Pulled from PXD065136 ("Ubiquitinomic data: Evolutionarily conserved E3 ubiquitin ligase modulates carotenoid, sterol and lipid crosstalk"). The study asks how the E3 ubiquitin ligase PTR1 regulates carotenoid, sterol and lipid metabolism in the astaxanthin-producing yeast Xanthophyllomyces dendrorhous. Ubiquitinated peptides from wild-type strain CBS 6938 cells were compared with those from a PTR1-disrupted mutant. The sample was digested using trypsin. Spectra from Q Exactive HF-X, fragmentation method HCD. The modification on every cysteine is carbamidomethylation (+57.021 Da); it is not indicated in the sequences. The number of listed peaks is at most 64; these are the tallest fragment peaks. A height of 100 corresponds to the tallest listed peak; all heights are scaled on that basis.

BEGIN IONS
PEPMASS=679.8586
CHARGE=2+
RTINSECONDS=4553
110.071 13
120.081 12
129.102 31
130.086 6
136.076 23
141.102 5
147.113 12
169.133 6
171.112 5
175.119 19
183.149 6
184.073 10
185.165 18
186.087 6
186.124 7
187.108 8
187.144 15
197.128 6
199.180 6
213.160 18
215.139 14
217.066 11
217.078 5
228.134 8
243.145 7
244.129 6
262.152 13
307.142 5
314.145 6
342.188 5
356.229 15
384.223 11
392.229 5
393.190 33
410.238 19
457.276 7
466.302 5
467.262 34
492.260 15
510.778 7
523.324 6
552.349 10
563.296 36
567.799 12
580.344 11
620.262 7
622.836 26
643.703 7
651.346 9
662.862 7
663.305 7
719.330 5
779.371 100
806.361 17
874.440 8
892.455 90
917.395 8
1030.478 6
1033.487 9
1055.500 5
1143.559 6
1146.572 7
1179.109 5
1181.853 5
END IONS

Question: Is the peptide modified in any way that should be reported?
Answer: Yes, this peptide has cyclisation to pyroglutamate on the N-terminus and a diglycine remnant of ubiquitin on K3.

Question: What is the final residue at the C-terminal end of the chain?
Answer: It is arginine (R).

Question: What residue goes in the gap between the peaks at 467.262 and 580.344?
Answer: Difference 113.082, in line with leucine or isoleucine (L/I) (residue mass 113.084).

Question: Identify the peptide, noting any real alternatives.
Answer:
  (pyro)-QIK(gg)LTDAVMSR	0.99

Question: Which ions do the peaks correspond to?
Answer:
175.119	y1
262.152	y2
393.190	y3
492.260	y4
563.296	y5
779.371	y7
892.455	y8
567.799	y9 2+
467.262	b3
580.344	b4
874.440	y8-H2O
197.128	a2
552.349	a4
171.112	int. AV
187.144	int. LT-CO
215.139	int. LT
356.229	int. IK(gg)
457.276	int. K(gg)LT

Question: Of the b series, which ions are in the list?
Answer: b3 and b4.

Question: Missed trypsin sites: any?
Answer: The peptide contains none.

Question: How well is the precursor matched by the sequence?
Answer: Calculation gives m/z 679.8585, hence an error of +0.2 ppm.

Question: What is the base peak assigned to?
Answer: That peak, m/z 779.371, is y7: the last 7 residues (TDAVMSR), charge 1+.